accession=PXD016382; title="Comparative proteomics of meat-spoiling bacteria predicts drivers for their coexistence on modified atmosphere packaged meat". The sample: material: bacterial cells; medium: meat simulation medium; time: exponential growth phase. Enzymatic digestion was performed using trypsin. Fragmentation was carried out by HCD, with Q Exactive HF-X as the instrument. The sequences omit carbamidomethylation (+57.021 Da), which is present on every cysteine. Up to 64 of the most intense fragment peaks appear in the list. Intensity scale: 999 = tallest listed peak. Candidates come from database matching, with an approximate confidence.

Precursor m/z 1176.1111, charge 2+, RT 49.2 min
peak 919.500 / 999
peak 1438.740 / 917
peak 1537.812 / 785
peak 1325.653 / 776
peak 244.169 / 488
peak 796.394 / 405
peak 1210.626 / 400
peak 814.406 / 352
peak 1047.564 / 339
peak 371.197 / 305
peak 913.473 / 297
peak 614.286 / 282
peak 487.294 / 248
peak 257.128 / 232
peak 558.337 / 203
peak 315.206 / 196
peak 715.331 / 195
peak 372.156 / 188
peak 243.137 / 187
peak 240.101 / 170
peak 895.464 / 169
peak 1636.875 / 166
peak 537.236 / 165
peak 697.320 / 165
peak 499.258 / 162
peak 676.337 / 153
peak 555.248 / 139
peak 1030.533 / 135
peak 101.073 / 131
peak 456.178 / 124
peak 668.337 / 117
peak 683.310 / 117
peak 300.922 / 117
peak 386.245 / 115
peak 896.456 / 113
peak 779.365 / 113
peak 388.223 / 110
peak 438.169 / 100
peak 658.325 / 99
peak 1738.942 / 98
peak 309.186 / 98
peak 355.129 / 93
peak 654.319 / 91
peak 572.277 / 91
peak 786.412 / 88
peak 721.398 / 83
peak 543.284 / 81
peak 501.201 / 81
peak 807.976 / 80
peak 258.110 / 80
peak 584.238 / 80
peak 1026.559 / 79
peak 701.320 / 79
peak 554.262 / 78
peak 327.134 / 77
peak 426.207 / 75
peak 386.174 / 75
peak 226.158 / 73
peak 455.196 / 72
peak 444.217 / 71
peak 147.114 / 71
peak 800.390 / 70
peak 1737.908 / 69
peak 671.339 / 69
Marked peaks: y9 (919.50), y13 (1438.74), y14 (1537.81), y12 (1325.65), y2 (244.17), b7-H2O (796.39), y11 (1210.63), b7 (814.41), y10 (1047.56), b3 (371.20), b8 (913.47), b5 (614.29), y5 (487.29), internal QQ (257.13), y6 (558.34), y3 (315.21), b6 (715.33), internal QQD (372.16), b2 (243.14), internal EQ-H2O (240.10), b8-H2O (895.46), y15 (1636.88), b6-H2O (697.32), b4 (499.26), y10-NH3 (1030.53), Imm-Q (101.07), y4 (386.25), y12-H2O++ (654.32), a7 (786.41), y7 (721.40), internal EQQD (501.20), internal EQ (258.11), b9 (1026.56), internal EQQ (386.17), y2-H2O (226.16), internal QDTV (444.22), y1 (147.11)
Putative peptide: LEQQDTVVLDYQPTYATAAPK (0.99)
Mods: none | Molecular formula: C105H163N25O36 | Calculated mass: 2350.1693 Da | Mass error: +16.3 ppm | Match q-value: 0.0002 | Protein: DNA mismatch repair protein MutS (mutS, A0AAW9K4J7) | Protein positions: 792-812 | Taxon: Carnobacterium maltaromaticum | Observed mass: 2350.208 Da | Stretches of unproven order: L1-E2, P13-T14